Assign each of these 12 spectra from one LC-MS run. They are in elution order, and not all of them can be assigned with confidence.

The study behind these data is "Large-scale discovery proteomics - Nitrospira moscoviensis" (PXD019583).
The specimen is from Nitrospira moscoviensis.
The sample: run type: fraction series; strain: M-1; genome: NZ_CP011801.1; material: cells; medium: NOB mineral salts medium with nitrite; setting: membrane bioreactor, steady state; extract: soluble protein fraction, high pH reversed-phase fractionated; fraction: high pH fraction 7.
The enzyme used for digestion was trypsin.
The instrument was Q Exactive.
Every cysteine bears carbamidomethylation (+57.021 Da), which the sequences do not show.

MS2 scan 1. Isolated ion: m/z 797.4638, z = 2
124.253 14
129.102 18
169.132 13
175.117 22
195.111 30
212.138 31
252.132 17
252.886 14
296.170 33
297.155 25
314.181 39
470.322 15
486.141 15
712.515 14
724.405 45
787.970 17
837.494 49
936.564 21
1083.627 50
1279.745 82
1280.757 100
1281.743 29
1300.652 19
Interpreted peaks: y1 (175.117); b3-H2O (296.170); b3-NH3 (297.155); b3 (314.181); y6 (724.405); precursor-H2O++ (787.970); y7 (837.494); y8 (936.564); y9 (1083.627); y11 (1279.745); y11 13C (1280.757)
Putative IDs:
1) KGQPVFVLGHLLER as its M+1 isotope (fairly confident)
Chemical formula: C74H121N21O18 | Matched intensity: 68% | Cleavages seen: 6 of 13 | Source protein: Uncharacterized protein (NITMOv2_2093, A0A0K2GC31) | Residues: 30-43 | Taxon: Nitrospira moscoviensis | Precursor neutral mass: 1592.913 Da (M+1 peak)

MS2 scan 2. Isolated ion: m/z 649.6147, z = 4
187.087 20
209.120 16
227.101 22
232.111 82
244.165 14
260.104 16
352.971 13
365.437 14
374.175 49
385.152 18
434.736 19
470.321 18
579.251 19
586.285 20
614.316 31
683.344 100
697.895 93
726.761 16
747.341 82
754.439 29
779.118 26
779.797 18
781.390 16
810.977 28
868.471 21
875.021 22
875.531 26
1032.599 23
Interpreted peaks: a2 (232.111); b2 (260.104); y12++ (697.895); y13++ (754.439); y21+++ (779.118); y14++ (810.977); y15++ (875.021); y18++ (1032.599)
Putative IDs:
1) CVSALDSLKLIPEQQVGVNIVRR as its M+1 isotope (fairly confident)
Chemical formula: C112H196N34O34S | Matched intensity: 37% | Cleavages seen: 6 of 22 | Source protein: Chaperonin GroEL (groEL, A0A0K2G9S5) | Residues: 421-443 | Taxon: Nitrospira moscoviensis | Precursor neutral mass: 2594.430 Da (M+1 peak)

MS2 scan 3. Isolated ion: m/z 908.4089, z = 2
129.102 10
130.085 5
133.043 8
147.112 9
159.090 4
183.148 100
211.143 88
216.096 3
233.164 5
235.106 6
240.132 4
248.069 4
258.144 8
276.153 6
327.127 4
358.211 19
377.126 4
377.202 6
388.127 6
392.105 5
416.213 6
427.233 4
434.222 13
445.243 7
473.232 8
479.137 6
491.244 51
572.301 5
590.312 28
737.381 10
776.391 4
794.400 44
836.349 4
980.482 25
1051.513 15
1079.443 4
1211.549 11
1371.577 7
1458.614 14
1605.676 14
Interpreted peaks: y1-H2O (129.102); y1-NH3 (130.085); imm(C(cam)) (133.043); y1 (147.112); imm(W) (159.090); a2 (183.148); b2 (211.143); GGT internal (216.096); FS internal (235.106); SC internal (248.069); y2-H2O (258.144); y2 (276.153); b3 (358.211); y3 (377.202); CCA internal (392.105); y4-H2O (416.213); b4-H2O (427.233); y4 (434.222); b4 (445.243); y5-H2O (473.232); SCCA internal (479.137); y5 (491.244); y6-H2O (572.301); y6 (590.312); y7 (737.381); y8-H2O (776.391); y8 (794.400); b7 (836.349); y9 (980.482); y10 (1051.513); b9 (1079.443); y11 (1211.549); y12 (1371.577); y13 (1458.614); y14 (1605.676)
Putative IDs:
1) PLFSCCAWGFVGGTEK (confident)
Chemical formula: C82H118N20O23S2 | Matched intensity: 96% | Cleavages seen: 14 of 15 | Source protein: Uncharacterized protein (NITMOv2_4476, A0A0K2GIT2) | Residues: 101-116 | Taxon: Nitrospira moscoviensis | Precursor neutral mass: 1814.803 Da | Termini: one end was not made by the enzyme

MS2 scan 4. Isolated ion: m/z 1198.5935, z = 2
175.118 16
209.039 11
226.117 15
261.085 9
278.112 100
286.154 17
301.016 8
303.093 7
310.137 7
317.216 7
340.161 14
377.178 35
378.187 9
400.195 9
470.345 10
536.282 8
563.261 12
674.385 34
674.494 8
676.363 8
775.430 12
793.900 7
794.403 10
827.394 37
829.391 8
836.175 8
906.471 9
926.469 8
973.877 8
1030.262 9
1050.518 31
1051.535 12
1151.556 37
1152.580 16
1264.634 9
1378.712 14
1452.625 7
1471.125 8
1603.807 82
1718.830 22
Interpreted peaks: y1 (175.118); PQ internal (226.117); b2-NH3 (261.085); b2 (278.112); VW internal (286.154); PQN internal (340.161); b3 (377.178); NVW internal (400.195); b4 (563.261); y6 (674.385); y7 (775.430); y15-NH3++ (793.900); y15-NH3++ 13C (794.403); y8 (906.471); y10 (1050.518); y11 (1151.556); y12 (1264.634); y13 (1378.712); y15 (1603.807); y16 (1718.830)
Putative IDs:
1) YNVWLDPQNLTGSMTPTSTIR as its M+2 isotope (confident)
Chemical formula: C105H164N28O34S | Matched intensity: 71% | Cleavages seen: 13 of 20 | Source protein: EfeO-type cupredoxin-like domain-containing protein (NITMOv2_4044, A0A0K2GHJ8) | Residues: 114-134 | Taxon: Nitrospira moscoviensis | Precursor neutral mass: 2395.172 Da (M+2 peak)

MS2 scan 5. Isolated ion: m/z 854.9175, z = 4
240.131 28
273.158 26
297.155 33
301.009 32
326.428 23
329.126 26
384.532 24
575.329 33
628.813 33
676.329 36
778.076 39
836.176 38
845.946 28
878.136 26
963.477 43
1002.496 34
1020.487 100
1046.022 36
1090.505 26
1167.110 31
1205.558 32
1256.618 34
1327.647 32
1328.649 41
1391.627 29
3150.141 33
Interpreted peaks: y4 (575.329); y10++ (628.813); y7 (963.477); y8 (1020.487); y10 (1256.618); y11 (1327.647); y11 13C (1328.649)
Putative IDs:
1) APPN(deam)SSPASTLDTHLQSAQALAHVGSWDWTIR as its M+1 isotope (doubtful)
2) APPNSSPASTLDTHLQSAQ(deam)ALAHVGSWDWTIR as its M+1 isotope (doubtful)
3) APPNSSPASTLDTHLQ(deam)SAQALAHVGSWDWTIR as its M+1 isotope (doubtful)
Precursor neutral mass: 3415.641 Da (M+1 peak)

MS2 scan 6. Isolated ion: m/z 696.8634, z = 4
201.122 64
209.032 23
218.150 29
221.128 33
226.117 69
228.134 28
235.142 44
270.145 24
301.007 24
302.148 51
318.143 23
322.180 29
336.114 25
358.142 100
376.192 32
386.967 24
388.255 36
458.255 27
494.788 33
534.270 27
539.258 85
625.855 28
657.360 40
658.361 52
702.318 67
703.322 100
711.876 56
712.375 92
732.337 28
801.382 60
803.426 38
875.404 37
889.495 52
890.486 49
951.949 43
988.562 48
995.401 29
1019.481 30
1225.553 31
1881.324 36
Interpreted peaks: y2-NH3 (201.122); y2 (218.150); b3-H2O (226.117); y4 (388.255); y9++ (494.788); y11++ (625.855); y13++ (711.876); y13++ 13C (712.375); y8 (889.495); y9 (988.562)
Putative IDs:
1) AATFLSSLEDLNVGDYVVHVQHGLAK as its M+1 isotope (tentative)
Precursor neutral mass: 2783.424 Da (M+1 peak)

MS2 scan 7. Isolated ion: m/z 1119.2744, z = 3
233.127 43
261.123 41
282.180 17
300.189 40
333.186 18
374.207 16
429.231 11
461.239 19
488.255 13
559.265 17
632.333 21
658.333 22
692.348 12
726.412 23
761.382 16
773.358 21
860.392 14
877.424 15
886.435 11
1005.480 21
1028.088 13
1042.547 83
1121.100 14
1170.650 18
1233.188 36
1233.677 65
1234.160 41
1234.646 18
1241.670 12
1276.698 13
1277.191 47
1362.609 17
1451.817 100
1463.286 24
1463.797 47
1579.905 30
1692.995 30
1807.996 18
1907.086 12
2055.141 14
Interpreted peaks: PY-CO internal (233.127); PY internal (261.123); b3-H2O (282.180); b3 (300.189); y3 (333.186); PYL internal (374.207); b4 (429.231); PYLS internal (461.239); PQWF internal (559.265); y6 (632.333); PQWFV internal (658.333); y14++ (726.412); y7 (761.382); PQWFVD internal (773.358); y10 (1042.547); y11 (1170.650); y22++ (1233.188); y12 (1241.670); y23++ (1276.698); y23++ 13C (1277.191); y14 (1451.817); y26++ (1463.286); y26++ 13C (1463.797); y15 (1579.905); y16 (1692.995); y17 (1807.996); y18 (1907.086)
Putative IDs:
1) TVVEPYLSPQWFVDIKPLAKPAIEAVETGR as its M+2 isotope (confident)
Chemical formula: C157H245N37O44 | Matched intensity: 75% | Cleavages seen: 15 of 29 | Source protein: Valine--tRNA ligase (valS, A0A0K2GDE5) | Residues: 365-394 | Taxon: Nitrospira moscoviensis | Precursor neutral mass: 3354.801 Da (M+2 peak)

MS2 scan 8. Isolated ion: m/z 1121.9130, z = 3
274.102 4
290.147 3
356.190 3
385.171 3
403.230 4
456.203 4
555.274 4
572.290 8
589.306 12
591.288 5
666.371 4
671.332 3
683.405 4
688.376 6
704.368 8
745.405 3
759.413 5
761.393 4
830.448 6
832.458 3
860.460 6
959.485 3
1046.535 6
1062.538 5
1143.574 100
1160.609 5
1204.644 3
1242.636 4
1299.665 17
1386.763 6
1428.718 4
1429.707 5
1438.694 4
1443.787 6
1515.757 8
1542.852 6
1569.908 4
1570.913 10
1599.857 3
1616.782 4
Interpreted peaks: SEG internal (274.102); y2 (290.147); LQN internal (356.190); PSEA internal (385.171); y3 (403.230); PSEAA internal (456.203); PSEAAV internal (555.274); y10++ (572.290); y4 (589.306); PGHADL internal (591.288); b6-NH3 (666.371); b6 (683.405); y5 (688.376); y6 (759.413); y7 (830.448); y8 (959.485); y9 (1046.535); y10 (1143.574); b11 (1160.609); y11 (1242.636); y12 (1299.665); b13 (1386.763); y13 (1428.718); b14 (1443.787); y14 (1515.757); b15 (1542.852); b16 (1599.857); y15 (1616.782)
Putative IDs:
1) LTLQNLPGHADLLGVGFTSEGVPSEAAVWIDR as its M+1 isotope (confident)
Chemical formula: C151H236N40O47 | Matched intensity: 81% | Cleavages seen: 20 of 31 | Source protein: Putative Peptidase U62, TldE-like (NITMOv2_4830, A0A0K2GJR6) | Residues: 278-309 | Taxon: Nitrospira moscoviensis | Precursor neutral mass: 3362.717 Da (M+1 peak)

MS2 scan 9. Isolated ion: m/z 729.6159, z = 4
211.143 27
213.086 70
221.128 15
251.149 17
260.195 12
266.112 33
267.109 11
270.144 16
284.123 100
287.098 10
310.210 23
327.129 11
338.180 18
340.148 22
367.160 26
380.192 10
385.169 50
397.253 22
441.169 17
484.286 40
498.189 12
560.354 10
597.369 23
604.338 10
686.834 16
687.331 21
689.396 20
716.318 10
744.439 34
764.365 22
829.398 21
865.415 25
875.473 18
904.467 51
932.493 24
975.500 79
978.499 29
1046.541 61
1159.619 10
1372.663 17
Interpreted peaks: PL internal (211.143); b2 (213.086); IH internal (251.149); y2 (260.195); b3-H2O (266.112); HE internal (267.109); PAT internal (270.144); b3 (284.123); N(deam)GN internal (287.098); PLV internal (310.210); GPGN(deam) internal (327.129); LSH internal (338.180); b4-H2O (367.160); IHE internal (380.192); b4 (385.169); y3 (397.253); PGN(deam)GN internal (441.169); y4 (484.286); PLVIH internal (560.354); y5 (597.369); PLVIHE internal (689.396); y6 (744.439); y7 (904.467); y8 (975.500); y9 (1046.541); y10 (1159.619)
Putative IDs:
1) DPATPLVIHEWGPGN(deam)GNLAACFLSHLK (tentative)
2) DPATPLVIHEWGPGNGN(deam)LAACFLSHLK (doubtful)
The fragments leave the site open.
Precursor neutral mass: 2914.434 Da

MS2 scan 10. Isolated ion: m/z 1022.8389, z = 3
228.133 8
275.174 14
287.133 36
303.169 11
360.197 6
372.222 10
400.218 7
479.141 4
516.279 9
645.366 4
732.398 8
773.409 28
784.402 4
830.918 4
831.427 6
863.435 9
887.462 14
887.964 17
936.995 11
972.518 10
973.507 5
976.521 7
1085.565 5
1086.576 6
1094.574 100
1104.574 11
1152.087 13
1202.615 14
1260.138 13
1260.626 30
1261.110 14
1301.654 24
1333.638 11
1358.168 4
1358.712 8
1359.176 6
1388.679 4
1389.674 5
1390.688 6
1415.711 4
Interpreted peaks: NI internal (228.133); b3 (287.133); y4 (360.197); a4 (372.222); b4 (400.218); M(ox)DTD internal (479.141); y7 (645.366); y8 (732.398); y16++ (773.409); y17++ (830.918); y17++ 13C (831.427); y9 (863.435); y18++ (887.462); y18++ 13C (887.964); y19++ (936.995); y20++ (972.518); y10 (976.521); y22-H2O++ (1085.565); y12-H2O (1086.576); y22++ (1094.574); y12 (1104.574); y23++ (1152.087); y24++ (1202.615); y25++ (1260.138); y26++ (1333.638)
Putative IDs:
1) TANIM(ox)DTDPFAVLDREGVGALMSTAIAGGR as its M+1 isotope (confident)
Chemical formula: C129H213N37O45S2 | Matched intensity: 71% | Cleavages seen: 17 of 29 | Source protein: Pyruvate, phosphate dikinase (ppdK, A0A0K2GF53) | Residues: 816-845 | Taxon: Nitrospira moscoviensis | Precursor neutral mass: 3065.495 Da (M+1 peak)

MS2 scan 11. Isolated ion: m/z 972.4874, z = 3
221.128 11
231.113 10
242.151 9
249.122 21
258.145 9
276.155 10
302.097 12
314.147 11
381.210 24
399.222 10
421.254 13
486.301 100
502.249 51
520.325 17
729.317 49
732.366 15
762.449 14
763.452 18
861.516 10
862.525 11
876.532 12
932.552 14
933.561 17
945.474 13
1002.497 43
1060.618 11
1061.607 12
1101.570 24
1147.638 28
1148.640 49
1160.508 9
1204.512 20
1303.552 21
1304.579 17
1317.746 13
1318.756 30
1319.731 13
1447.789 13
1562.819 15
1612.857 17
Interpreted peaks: a3 (242.151); PTLS internal (399.222); y4 (486.301); b7 (729.317); y6 (732.366); y8 (945.474); y9 (1002.497); y10 (1101.570); b11 (1204.512); y15 (1612.857)
Putative IDs:
1) PATACLDPFCAVPTLSLVGNVMDPITR (fairly confident)
Chemical formula: C127H207N33O39S3 | Matched intensity: 37% | Cleavages seen: 8 of 26 | Source protein: Glutamine synthetase (glnA, A0A0K2G9R8) | Residues: 72-98 | Taxon: Nitrospira moscoviensis | Precursor neutral mass: 2914.440 Da | Termini: one end was not made by the enzyme

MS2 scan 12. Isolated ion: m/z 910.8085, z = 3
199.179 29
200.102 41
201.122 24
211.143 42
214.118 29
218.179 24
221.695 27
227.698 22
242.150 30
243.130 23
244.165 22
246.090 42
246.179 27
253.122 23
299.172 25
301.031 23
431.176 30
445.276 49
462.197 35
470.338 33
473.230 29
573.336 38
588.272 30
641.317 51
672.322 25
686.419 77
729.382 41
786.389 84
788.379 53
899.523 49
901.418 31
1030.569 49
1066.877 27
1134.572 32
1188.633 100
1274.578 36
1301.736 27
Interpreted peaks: y2 (246.179); AQV internal (299.172); b4 (431.176); y4 (445.276); FDAQ internal (462.197); y5 (573.336); b6 (641.317); y6 (686.419); b7 (788.379); y8 (899.523); y9 (1030.569); y11 (1188.633); y12 (1301.736)
Putative IDs:
1) SVEDPIFDAQVNILGTMNVLQQAVK as its M+1 isotope (fairly confident)
Chemical formula: C120H197N31O39S | Matched intensity: 44% | Cleavages seen: 11 of 24 | Source protein: Putative UDP-glucose 4-epimerase (NITMOv2_4165, A0A0K2GHX0) | Residues: 81-105 | Taxon: Nitrospira moscoviensis | Precursor neutral mass: 2729.404 Da (M+1 peak)